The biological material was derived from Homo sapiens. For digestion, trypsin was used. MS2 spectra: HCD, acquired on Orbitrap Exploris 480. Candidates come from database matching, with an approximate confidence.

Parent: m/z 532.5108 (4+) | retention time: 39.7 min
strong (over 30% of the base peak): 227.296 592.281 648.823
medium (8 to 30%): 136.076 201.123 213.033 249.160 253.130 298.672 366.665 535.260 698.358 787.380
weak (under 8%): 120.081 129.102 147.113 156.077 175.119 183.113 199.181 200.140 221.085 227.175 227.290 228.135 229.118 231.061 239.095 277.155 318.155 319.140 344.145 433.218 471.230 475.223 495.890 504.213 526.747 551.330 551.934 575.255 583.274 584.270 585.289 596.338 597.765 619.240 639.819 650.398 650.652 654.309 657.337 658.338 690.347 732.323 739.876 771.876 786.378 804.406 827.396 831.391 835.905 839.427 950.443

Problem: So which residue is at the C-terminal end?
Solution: That is arginine (R).

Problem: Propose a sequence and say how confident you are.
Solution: IDDLQM(ox)VLNQTEDHRQR
How sure: 99%
Competing matches: none

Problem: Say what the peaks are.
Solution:
175.119 y1
596.338 y4
298.672 y4^2+
471.230 y7^2+
535.260 y8^2+
592.281 y9^2+
648.823 y10^2+
698.358 y11^2+
771.876 y12^2+
835.905 y13^2+
229.118 b2
344.145 b3
585.289 b5
732.323 b6
831.391 b7
526.747 y8-17^2+
583.274 y9-18^2+
639.819 y10-18^2+
739.876 y12-64^2+
827.396 y13-17^2+
201.123 a2
504.213 int. DLQM(ox)

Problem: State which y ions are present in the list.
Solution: y1, y4, y7, y8, y9, y10, y11, y12 and y13.

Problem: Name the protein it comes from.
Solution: V-type proton ATPase 116 kDa subunit a 1 (ATP6V0A1, Q93050), residues 265 to 281.

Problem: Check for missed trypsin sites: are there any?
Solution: 1, namely after R15.